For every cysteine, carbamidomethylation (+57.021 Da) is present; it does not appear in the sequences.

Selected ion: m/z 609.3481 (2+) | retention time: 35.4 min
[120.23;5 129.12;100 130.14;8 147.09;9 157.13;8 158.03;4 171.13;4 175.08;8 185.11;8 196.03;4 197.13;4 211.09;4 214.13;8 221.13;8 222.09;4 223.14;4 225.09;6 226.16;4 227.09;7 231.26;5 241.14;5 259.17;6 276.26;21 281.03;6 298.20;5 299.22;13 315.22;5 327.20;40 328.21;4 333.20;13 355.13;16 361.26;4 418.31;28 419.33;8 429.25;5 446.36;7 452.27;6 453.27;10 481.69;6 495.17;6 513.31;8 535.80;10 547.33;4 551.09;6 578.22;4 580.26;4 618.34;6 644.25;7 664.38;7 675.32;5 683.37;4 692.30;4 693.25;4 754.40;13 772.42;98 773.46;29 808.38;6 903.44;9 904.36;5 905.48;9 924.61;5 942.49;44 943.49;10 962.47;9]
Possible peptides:
1) FKGLPGAEGTLK (99%)
PTMs: none
Monoisotopic mass: 1216.6816 Da
Backbone bonds with an ion: 10 of 11
Source protein: Small ribosomal subunit protein bS16 (rpsP, A0QV37)
Protein positions: 83-94
Protein's organism: Mycolicibacterium smegmatis
Residues the ladder does not order: T10-L11
Annotated peaks:
[120.23;5 [n/a] 129.12;100 [y1-H2O+] 130.14;8 [n/a] 147.09;9 [y1+] 157.13;8 [n/a] 158.03;4 [n/a] 171.13;4 [n/a] 175.08;8 [n/a] 185.11;8 [n/a] 196.03;4 [n/a] 197.13;4 [n/a] 211.09;4 [n/a] 214.13;8 [n/a] 221.13;8 [n/a] 222.09;4 [n/a] 223.14;4 [n/a] 225.09;6 [n/a] 226.16;4 [n/a] 227.09;7 [n/a] 231.26;5 [n/a] 241.14;5 [n/a] 259.17;6 [b2-NH3+] 276.26;21 [b2+] 281.03;6 [n/a] 298.20;5 [n/a] 299.22;13 [n/a] 315.22;5 [b3-H2O+] 327.20;40 [b7-H2O++] 328.21;4 [n/a] 333.20;13 [b3+] 355.13;16 [n/a] 361.26;4 [y3+] 418.31;28 [y4+] 419.33;8 [y4+ 13C] 429.25;5 [b4-NH3+] 446.36;7 [b4+] 452.27;6 [n/a] 453.27;10 [n/a] 481.69;6 [n/a] 495.17;6 [n/a] 513.31;8 [n/a] 535.80;10 [y11++] 547.33;4 [y5+] 551.09;6 [n/a] 578.22;4 [n/a] 580.26;4 [n/a] 618.34;6 [y6+] 644.25;7 [n/a] 664.38;7 [n/a] 675.32;5 [y7+] 683.37;4 [n/a] 692.30;4 [n/a] 693.25;4 [n/a] 754.40;13 [y8-H2O+] 772.42;98 [y8+] 773.46;29 [y8+ 13C] 808.38;6 [n/a] 903.44;9 [n/a] 904.36;5 [n/a] 905.48;9 [n/a] 924.61;5 [y10-H2O+] 942.49;44 [y10+] 943.49;10 [y10+ 13C] 962.47;9 [n/a]]

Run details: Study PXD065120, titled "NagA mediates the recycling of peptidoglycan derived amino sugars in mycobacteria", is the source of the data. Sample origin: Mycolicibacterium smegmatis. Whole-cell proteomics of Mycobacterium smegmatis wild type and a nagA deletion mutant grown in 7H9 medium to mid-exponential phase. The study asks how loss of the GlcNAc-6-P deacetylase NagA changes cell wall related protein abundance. The sample: material: whole cells; medium: Middlebrook 7H9; time: mid-exponential phase (OD600 0.8); genotype: wild type. The enzyme used for digestion was trypsin. Spectrometer: Orbitrap Fusion. Fragment masses are of low resolution, good to about 0.5 m/z.